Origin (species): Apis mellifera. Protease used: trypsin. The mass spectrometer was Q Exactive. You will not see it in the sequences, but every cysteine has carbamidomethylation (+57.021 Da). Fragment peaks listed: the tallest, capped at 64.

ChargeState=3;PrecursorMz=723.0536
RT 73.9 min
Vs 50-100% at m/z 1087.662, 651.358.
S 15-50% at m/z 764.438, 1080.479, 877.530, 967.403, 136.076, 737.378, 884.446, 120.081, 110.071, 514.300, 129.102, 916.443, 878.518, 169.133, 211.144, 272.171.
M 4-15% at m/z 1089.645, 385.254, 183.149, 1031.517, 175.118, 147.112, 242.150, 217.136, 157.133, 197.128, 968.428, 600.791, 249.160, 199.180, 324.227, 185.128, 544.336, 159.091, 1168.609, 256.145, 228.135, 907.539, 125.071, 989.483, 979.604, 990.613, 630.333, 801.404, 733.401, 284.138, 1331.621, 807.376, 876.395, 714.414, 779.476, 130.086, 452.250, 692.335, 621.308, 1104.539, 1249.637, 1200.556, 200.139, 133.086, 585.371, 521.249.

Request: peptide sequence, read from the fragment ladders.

The precursor's neutral mass is 2166.139 Da, given m/z 723.0536 and charge 3+.

Start at 19.018 (water plus a proton) and follow the y series from the C-terminus:
y1 175.118: +156.100 = R
y2 272.171: +97.053 = P
y3 385.254: +113.083 = L/I
y4 514.300: +129.046 = E
y5 651.358: +137.058 = H
y6 764.438: +113.080 = L/I
y7 877.530: +113.092 = L/I
y8 990.613: +113.083 = L/I
y9 1087.662: +97.049 = P
Last y ion to whole peptide (MH+): 1079.48 = residues left unassigned

b-ion series, N-terminus onward, starting at 1.007 (a proton):
b ion 242.150: +241.143 = a gap that could be L/I + Q
b ion 621.308: +379.158 = residues left unassigned
b ion 692.335: +71.027 = A
b ion 807.376: +115.041 = D
b ion 967.403: +160.027 = C(+57.02)
b ion 1080.479: +113.076 = L/I

Reading, N- to C-terminus: [241.143][379.158]ADCLPLLLHELPR (unresolved stretches are given as masses). Each L may be isoleucine.

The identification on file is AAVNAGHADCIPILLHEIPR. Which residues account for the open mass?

241.143: AAV, 241.143 by calculation
379.158: NAGH, 379.160 by calculation
Whole peptide: calculated 2166.137 Da, measured 2166.139.

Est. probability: 99%
Fragment ions: 1087.662 is y9; 651.358 is y5; 764.438 is y6; 1080.479 is b11; 877.530 is y7; 967.403 is b10; 110.071 is imm(H); 514.300 is y4; 211.144 is int(IP); 272.171 is y2; 385.254 is y3; 183.149 is int(IP-CO); 175.118 is y1; 242.150 is b3; 324.227 is int(IPI); 544.336 is y9++; 125.071 is b2-H2O; 990.613 is y8; 807.376 is b9; 692.335 is b8; 621.308 is b7